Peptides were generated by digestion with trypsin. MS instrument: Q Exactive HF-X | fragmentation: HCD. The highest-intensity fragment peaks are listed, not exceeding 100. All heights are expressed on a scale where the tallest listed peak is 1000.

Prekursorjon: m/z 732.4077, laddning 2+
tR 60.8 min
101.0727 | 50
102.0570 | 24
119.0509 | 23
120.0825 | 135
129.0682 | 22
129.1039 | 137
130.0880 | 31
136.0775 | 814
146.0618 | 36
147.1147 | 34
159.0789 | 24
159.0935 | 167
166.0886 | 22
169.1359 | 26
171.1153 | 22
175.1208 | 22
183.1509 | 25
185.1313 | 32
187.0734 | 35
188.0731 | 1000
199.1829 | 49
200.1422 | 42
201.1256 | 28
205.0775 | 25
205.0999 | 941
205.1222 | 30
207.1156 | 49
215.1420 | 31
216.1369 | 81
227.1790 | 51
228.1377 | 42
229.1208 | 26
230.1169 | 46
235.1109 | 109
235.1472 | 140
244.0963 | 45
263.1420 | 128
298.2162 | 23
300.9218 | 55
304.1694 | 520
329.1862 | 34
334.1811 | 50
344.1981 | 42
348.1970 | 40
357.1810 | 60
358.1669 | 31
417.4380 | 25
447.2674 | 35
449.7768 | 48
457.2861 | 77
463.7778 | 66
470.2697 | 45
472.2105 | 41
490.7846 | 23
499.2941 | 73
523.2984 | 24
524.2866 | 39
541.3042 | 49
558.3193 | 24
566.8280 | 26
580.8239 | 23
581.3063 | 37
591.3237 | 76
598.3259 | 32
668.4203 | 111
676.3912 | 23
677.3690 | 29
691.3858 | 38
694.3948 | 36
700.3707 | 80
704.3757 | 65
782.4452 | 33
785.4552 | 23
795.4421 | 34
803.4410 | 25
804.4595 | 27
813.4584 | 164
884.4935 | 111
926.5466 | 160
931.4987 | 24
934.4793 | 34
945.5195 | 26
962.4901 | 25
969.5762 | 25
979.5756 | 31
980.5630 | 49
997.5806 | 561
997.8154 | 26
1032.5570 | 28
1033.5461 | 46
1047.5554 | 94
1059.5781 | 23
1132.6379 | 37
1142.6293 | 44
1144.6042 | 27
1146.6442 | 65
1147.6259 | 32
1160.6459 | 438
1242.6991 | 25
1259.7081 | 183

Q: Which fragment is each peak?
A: 205.0999 is y(1) +W, 304.1694 is y(2) +V, 216.1369 is b(2) +SK, 344.1981 is b(3) +Q, 457.2861 is b(4) +I, 700.3707 is b(7) +GGE, 813.4584 is b(8) +I, 926.5466 is b(9) +L, 463.7778 is b(9) 2+, 997.5806 is b(10) +A, 499.2941 is b(10) 2+, 1160.6459 is b(11) +Y, 580.8239 is b(11) 2+, 1259.7081 is b(12) +V, 795.4421 is b(8)-H2O, 979.5756 is b(10)-H2O, 980.5630 is b(10)-NH3, 490.7846 is b(10)-NH3 2+, 1142.6293 is b(11)-H2O, 1242.6991 is b(12)-NH3, 159.0789 is internal GE-CO, 171.1153 is internal IG, 185.1313 is internal LA, 187.0734 is internal GE, 199.1829 is internal IL-CO, 207.1156 is internal AY-CO, 227.1790 is internal IL, 228.1377 is internal IGG, 235.1109 is internal AY, 235.1472 is internal YV-CO, 244.0963 is internal GGE, 263.1420 is internal YV, 298.2162 is internal ILA, 334.1811 is internal AYV, 348.1970 is internal LAY, 357.1810 is internal IGGE, 447.2674 is internal LAYV, 101.0727 is immonium Q, 102.0570 is immonium E, 136.0775 is immonium Y, 159.0935 is immonium W

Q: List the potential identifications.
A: SKQIGGEILAYVW
Assignment confidence: 0.99

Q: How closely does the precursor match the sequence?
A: The m/z calculates to 732.3983, so the error is +12.9 ppm.